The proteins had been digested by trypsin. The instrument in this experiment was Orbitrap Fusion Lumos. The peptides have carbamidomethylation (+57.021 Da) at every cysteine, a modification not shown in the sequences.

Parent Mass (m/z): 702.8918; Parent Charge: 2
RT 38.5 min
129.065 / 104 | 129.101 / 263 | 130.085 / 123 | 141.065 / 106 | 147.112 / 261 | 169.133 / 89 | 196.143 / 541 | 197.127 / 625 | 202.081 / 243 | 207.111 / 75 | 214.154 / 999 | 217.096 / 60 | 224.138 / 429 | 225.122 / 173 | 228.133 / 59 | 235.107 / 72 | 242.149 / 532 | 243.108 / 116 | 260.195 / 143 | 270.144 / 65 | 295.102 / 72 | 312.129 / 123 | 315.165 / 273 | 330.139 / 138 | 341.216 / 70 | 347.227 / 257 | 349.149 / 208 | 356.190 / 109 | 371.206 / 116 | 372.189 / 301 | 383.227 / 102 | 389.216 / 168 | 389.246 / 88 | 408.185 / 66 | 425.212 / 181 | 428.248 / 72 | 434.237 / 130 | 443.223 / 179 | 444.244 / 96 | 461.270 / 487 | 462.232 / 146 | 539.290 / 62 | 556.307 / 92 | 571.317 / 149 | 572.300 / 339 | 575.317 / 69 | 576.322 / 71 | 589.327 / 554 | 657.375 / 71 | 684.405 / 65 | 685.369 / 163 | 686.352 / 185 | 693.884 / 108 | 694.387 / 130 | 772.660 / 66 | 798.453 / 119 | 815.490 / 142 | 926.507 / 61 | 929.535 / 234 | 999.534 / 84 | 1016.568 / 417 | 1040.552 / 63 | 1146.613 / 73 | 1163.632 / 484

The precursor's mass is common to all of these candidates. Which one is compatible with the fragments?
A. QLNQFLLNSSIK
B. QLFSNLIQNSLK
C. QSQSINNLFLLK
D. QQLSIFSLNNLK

QLFSNLIQNSLK, option B. Matched b and y ions stand at 7 for A, 11 for B, 2 for C and 2 for D.

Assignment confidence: high
Fragment matches: 147.112 (y1); 260.195 (y2); 347.227 (y3); 461.270 (y4); 589.327 (y5); 815.490 (y7); 929.535 (y8); 1016.568 (y9); 1163.632 (y10); 242.149 (b2); 389.216 (b3); 129.101 (y1-H2O); 130.085 (y1-NH3); 444.244 (y4-NH3); 571.317 (y5-H2O); 572.300 (y5-NH3); 684.405 (y6-H2O); 999.534 (y9-NH3); 1146.613 (y10-NH3); 224.138 (b2-H2O); 225.122 (b2-NH3); 371.206 (b3-H2O); 372.189 (b3-NH3); 685.369 (b6-H2O); 686.352 (b6-NH3); 798.453 (b7-H2O); 926.507 (b8-H2O); 1040.552 (b9-H2O); 214.154 (a2); 693.884 (prec-H2O^2+); 202.081 (int. SN); 207.111 (int. FS-CO); 217.096 (int. FS-H2O); 228.133 (int. NL); 235.107 (int. FS); 243.108 (int. QN); 312.129 (int. QNS-H2O); 315.165 (int. SNL); 330.139 (int. QNS); 341.216 (int. NLI); 349.149 (int. FSN); 356.190 (int. IQN); 428.248 (int. SNLI); 443.223 (int. IQNS); 462.232 (int. LFSN); 694.387 (prec-H2O^2+ isotope)